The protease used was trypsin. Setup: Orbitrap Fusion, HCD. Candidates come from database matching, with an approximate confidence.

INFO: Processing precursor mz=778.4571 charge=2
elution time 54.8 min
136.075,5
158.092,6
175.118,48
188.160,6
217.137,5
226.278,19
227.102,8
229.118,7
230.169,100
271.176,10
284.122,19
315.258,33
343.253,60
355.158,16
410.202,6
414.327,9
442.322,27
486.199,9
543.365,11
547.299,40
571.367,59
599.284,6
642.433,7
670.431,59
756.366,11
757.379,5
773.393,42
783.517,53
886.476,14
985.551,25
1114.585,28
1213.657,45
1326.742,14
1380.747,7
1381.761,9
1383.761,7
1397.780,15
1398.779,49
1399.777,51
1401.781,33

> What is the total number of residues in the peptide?
12 residues.

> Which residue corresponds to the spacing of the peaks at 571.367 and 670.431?
Difference 99.064, in line with valine (V) (residue mass 99.068).

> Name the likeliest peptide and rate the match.
[TMT6plex]-LVEVIPEGAMLR, probability 99%

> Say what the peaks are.
- 175.12: y1+
- 547.30: y5+
- 773.39: y7+
- 886.48: y8+
- 985.55: y9+
- 1114.59: y10+
- 1213.66: y11+
- 343.25: b1+
- 442.32: b2+
- 571.37: b3+
- 670.43: b4+
- 783.52: b5+
- 158.09: y1-NH3+
- 271.18: y2-NH3+
- 756.37: y7-NH3+
- 315.26: a1+
- 414.33: a2+
- 543.37: a3+
- 642.43: a4+
- 227.10: int PE
- 229.12: int VE
- 284.12: int PEG
- 355.16: int PEGA
- 486.20: int PEGAM
- 599.28: int PEGAML
- 230.17: whole tag